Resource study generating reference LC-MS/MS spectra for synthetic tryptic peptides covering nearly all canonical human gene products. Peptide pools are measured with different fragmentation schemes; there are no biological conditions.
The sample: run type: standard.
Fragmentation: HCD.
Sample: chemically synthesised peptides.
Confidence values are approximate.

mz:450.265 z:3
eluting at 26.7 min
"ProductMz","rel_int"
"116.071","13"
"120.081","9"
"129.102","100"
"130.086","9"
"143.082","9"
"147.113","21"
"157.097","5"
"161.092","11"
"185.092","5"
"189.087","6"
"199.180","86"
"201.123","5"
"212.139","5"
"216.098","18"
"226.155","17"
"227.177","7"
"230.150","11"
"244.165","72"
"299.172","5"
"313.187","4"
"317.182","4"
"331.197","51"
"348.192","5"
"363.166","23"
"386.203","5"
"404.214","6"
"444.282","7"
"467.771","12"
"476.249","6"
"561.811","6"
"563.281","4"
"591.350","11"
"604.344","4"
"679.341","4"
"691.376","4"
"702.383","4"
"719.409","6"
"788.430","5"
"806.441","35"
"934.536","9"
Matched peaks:
147.11	y1
244.17	y2
331.20	y3
444.28	y4
591.35	y5
719.41	y6
806.44	y7
934.54	y8
467.77	y8(2+)
561.81	y10(2+)
227.18	b2
129.10	y1-H2O
130.09	y1-NH3
226.16	y2-H2O
313.19	y3-H2O
157.10	y3-H2O(2+)
702.38	y6-NH3
788.43	y7-H2O
199.18	a2
161.09	int ST-CO
185.09	int SP
189.09	int ST
201.12	int IS
212.14	int TK-H2O
216.10	int SQ
230.15	int TK
299.17	int STK-H2O
317.18	int STK
348.19	int FIS
363.17	int SQF
404.21	int STKS
476.25	int SQFI
120.08	imm(F)
Peptide: LISTKSQFISPK (0.99)
Modifications: none
Share of listed intensity explained: 93%
Neutral mass: 1347.773 Da
Stretches of unproven order: S3-T4